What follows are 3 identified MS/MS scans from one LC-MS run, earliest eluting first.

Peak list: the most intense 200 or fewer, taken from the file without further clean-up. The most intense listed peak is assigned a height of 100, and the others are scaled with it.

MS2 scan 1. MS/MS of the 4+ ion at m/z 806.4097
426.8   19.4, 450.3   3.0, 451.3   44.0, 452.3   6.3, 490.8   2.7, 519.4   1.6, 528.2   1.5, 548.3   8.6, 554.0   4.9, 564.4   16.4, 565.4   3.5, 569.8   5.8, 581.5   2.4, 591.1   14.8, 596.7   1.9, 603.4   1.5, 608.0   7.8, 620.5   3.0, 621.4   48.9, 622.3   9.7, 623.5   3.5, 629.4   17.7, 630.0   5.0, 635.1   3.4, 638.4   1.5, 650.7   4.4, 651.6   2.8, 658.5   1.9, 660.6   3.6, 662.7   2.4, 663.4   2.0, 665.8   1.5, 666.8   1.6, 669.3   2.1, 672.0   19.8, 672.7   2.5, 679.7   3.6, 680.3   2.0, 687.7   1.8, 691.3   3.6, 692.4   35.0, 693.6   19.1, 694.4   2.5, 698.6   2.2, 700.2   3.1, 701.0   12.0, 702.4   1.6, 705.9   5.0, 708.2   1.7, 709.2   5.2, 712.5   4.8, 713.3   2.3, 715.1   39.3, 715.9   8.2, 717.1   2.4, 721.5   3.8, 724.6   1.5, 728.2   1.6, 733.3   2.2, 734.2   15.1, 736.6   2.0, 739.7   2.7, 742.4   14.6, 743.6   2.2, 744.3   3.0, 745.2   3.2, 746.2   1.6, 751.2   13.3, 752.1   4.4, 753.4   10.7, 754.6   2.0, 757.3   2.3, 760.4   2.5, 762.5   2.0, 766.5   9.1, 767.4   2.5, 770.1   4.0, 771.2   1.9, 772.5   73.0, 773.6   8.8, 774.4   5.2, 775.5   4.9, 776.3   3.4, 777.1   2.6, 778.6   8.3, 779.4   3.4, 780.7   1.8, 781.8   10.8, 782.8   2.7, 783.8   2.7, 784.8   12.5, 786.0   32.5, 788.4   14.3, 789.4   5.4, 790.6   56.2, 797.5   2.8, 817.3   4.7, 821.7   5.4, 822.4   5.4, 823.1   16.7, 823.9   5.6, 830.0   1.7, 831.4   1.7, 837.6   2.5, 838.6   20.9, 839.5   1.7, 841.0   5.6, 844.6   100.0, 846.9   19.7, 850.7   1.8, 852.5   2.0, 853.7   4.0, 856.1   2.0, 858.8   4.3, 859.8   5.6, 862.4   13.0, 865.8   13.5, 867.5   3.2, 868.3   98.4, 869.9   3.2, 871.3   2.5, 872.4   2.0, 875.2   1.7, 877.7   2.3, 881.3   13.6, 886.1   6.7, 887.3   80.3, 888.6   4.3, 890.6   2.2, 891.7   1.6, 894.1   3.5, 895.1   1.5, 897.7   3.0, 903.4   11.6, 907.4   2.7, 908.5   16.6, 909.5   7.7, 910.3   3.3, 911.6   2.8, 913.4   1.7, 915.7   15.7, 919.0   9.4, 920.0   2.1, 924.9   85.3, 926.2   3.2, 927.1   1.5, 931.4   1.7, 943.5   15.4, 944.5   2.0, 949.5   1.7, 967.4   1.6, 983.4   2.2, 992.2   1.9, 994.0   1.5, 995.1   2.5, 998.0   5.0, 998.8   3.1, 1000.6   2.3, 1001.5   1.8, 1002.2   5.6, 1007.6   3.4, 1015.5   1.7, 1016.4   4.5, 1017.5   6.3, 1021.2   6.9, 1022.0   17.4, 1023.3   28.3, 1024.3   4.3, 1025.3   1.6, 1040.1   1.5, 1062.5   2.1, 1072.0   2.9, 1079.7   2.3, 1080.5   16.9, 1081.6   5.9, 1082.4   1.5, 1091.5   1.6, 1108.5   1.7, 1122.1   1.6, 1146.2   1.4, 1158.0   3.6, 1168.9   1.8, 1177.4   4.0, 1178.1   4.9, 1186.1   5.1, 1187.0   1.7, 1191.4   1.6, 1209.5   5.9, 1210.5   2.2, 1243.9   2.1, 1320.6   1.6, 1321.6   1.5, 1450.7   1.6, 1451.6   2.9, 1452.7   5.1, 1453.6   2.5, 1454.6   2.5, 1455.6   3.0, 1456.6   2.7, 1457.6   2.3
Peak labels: 451.3 = y1 | 564.4 = y2 | 621.4 = y3 | 692.4 = y4 | 908.5 = y6 | 1080.5 = y8 | 1209.5 = y9 | 1452.7 = y11 | 790.6 = y12^2 | 426.8 = b2^2 | 753.4 = b8^2 | 591.1 = b10^3 | 943.5 = b11^2 | 672.0 = b12^3 | 715.1 = b13^3 | 734.2 = b14^3 | 772.5 = b15^3 | 844.6 = b17^3 | 868.3 = b18^3 | 887.3 = b19^3 | 924.9 = b20^3 | 781.8 = y12-H2O^2 | 629.4 = b6^2 or b11^3 | 452.3 = y1+i | 565.4 = y2+i | 622.3 = y3+i | 909.5 = y6+i | 1081.6 = y8+i | 1210.5 = y9+i | 1453.6 = y11+i
Putative IDs:
* (tmtpro)-K(tmtpro)DQGGYTM(ox)HQDQEGDTDAGLK(tmtpro) - 0.99
Elemental formula: C117[13C]21H219N31[15N]6O48S
Share of listed intensity explained: 54%

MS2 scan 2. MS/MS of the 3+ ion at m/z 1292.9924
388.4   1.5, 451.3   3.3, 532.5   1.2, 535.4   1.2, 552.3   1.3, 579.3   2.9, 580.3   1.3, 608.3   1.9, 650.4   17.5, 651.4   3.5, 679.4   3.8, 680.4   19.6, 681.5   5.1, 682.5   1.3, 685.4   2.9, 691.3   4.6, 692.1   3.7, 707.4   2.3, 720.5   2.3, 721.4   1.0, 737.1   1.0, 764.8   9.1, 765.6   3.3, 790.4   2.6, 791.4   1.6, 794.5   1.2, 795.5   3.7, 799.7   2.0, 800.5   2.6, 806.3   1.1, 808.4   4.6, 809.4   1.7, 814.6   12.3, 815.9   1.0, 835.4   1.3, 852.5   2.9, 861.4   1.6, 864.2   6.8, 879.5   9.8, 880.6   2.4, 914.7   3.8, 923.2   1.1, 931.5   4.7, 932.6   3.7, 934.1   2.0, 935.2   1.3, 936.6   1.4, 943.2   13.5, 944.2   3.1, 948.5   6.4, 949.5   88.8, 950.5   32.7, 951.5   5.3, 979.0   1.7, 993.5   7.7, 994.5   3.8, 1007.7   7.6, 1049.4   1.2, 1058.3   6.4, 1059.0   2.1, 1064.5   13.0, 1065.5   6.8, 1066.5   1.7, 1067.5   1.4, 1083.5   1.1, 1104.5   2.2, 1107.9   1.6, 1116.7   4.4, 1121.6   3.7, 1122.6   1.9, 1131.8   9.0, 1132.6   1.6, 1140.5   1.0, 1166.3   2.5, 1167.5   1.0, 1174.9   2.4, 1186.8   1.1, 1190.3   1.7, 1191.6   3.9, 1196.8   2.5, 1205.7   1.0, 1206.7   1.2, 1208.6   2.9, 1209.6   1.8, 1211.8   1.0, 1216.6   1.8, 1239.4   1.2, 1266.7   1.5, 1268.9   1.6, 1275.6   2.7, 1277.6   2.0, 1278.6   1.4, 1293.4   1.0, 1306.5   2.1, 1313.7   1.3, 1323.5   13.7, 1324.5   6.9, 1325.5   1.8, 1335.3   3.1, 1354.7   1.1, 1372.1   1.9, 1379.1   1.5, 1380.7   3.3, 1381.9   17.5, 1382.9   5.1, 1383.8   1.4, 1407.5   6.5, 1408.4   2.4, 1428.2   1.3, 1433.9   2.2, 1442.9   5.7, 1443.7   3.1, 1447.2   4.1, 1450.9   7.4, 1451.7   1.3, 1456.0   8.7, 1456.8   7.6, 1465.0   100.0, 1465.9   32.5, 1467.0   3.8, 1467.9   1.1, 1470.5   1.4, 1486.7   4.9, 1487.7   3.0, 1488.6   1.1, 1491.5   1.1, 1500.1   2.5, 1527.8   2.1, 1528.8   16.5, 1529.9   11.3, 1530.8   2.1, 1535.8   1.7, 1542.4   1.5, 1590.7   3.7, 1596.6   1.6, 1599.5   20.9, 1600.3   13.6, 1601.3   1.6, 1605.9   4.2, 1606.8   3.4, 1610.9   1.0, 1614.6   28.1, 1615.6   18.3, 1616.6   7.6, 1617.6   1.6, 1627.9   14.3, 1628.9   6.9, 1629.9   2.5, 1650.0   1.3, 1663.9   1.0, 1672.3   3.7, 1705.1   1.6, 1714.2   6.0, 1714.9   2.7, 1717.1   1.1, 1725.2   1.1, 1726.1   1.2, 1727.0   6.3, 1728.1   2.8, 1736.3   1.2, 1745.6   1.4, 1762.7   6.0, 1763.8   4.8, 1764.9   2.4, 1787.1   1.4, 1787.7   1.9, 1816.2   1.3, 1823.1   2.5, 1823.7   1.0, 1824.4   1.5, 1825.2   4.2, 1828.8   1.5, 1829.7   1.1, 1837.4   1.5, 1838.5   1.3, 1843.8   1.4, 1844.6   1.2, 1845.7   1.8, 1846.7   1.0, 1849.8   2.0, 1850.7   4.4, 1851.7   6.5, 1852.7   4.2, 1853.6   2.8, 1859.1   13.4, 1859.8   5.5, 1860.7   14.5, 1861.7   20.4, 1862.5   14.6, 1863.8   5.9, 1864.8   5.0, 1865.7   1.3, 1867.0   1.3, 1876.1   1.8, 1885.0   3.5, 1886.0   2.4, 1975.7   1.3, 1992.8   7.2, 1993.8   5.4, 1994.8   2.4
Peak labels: 451.3 = y1 | 680.4 = y3 | 795.5 = y4 | 852.5 = y5 | 949.5 = y6 | 1381.9 = y7 | 1528.8 = y8 | 1627.9 = y9 | 814.6 = y9^2 | 1727.0 = y10 | 943.2 = y12^2 | 1058.3 = y14^2 | 1131.8 = y15^2 | 1335.3 = y18^2 | 1442.9 = y21^2 | 1614.6 = y25^2 | 650.4 = b3 | 707.4 = b4 | 808.4 = b5 | 879.5 = b6 | 993.5 = b7 | 1064.5 = b8 | 1121.6 = b9 | 1208.6 = b10 | 1323.5 = b11 | 1486.7 = b12 | 1762.7 = b14 | 1863.8 = b15 | 1992.8 = b16 | 1465.0 = b22^2 | 1599.5 = b25^2 | 790.4 = b5-H2O | 1191.6 = b10-NH3 | 1306.5 = b11-NH3 | 1456.0 = b22-H2O^2 | 651.4 = b3+i | 681.5 = y3+i | 791.4 = b5-H2O+i | 809.4 = b5+i | 880.6 = b6+i | 950.5 = y6+i | 994.5 = b7+i | 1065.5 = b8+i | 1122.6 = b9+i | 1209.6 = b10+i | 1324.5 = b11+i | 1382.9 = y7+i | 1487.7 = b12+i | 1529.9 = y8+i | 1628.9 = y9+i | 1728.1 = y10+i | 1763.8 = b14+i | 1864.8 = b15+i | 1993.8 = b16+i
Putative IDs:
* (tmtpro)-TEDGTANAGSDYEFTEGTVVFK(tmtpro)PGDTQK(tmtpro) - 0.99
Elemental formula: C151[13C]21H265N35[15N]6O59
Share of listed intensity explained: 57%

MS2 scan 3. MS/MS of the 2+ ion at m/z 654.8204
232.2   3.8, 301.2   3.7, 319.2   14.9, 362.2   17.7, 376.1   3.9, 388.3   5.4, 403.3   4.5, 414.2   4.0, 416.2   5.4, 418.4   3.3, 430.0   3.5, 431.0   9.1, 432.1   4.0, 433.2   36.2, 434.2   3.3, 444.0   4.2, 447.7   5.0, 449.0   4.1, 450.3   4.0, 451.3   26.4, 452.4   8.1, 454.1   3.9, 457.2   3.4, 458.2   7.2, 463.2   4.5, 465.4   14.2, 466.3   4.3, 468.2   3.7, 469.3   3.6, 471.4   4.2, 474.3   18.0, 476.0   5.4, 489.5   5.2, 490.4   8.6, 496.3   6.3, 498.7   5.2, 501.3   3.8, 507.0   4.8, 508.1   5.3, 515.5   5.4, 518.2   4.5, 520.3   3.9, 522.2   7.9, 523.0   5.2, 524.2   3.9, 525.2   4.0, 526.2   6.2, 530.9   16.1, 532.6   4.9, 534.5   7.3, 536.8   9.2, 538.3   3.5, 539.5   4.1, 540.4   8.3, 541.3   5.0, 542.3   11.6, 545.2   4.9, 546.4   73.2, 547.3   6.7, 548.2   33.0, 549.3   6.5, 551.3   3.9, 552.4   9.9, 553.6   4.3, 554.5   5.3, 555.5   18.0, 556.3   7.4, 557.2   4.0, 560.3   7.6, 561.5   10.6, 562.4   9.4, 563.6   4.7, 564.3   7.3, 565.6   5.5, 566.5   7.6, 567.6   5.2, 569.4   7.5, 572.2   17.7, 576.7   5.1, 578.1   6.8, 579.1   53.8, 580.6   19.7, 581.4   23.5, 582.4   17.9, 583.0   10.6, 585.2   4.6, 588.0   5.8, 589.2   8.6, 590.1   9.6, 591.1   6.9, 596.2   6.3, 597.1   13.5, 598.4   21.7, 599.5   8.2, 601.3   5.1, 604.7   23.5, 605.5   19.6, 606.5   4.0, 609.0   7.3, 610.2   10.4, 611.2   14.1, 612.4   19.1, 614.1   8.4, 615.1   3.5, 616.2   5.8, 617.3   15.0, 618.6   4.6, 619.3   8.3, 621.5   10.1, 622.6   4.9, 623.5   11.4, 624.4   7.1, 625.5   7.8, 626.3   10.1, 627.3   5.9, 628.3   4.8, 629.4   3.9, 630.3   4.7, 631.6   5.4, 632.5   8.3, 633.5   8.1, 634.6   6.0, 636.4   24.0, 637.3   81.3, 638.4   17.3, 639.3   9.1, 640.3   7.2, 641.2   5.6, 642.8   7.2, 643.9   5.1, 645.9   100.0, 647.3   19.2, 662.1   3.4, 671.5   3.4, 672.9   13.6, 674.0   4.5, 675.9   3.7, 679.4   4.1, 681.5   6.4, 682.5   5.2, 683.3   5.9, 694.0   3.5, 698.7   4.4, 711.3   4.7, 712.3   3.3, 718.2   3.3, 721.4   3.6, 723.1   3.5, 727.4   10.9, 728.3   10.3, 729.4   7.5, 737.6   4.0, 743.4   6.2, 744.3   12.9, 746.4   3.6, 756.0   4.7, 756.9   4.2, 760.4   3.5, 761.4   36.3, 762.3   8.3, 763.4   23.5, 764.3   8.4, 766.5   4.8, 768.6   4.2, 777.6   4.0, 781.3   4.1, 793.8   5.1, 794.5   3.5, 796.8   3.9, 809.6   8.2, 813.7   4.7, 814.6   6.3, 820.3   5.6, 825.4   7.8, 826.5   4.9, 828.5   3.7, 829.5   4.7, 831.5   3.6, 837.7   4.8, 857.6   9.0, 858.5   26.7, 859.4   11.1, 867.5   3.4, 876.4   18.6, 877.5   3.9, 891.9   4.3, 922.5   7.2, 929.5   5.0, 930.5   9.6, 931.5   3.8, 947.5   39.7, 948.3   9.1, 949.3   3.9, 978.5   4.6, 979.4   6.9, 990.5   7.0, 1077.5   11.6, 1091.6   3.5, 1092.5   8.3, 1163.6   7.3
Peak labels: 232.2 = y2 | 319.2 = y3 | 433.2 = y4 | 465.4 = b1 | 876.4 = b4 | 990.5 = b5 | 1077.5 = b6 | 610.2 = b2-H2O | 711.3 = b3-H2O | 858.5 = b4-H2O | 645.9 = parent-H2O^2 | 434.2 = y4+i | 466.3 = b1+i | 859.4 = b4-H2O+i | 877.5 = b4+i
Putative IDs:
* (tmtpro)-C(cam)YTFNSGR - 0.90
Elemental formula: C50[13C]7H86N14[15N]2O17S
Share of listed intensity explained: 14%

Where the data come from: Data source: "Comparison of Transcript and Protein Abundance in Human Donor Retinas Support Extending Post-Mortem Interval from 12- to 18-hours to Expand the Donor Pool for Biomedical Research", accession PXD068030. The sample was sourced from Homo sapiens. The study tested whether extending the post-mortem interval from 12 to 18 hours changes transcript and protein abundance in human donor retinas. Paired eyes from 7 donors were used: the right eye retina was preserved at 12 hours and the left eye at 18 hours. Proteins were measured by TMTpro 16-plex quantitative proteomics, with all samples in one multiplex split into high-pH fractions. The proteins had been digested by trypsin. Mass spectrometer Orbitrap Eclipse, fragmentation CID. MS2 resolution: low (0.5 m/z tolerance).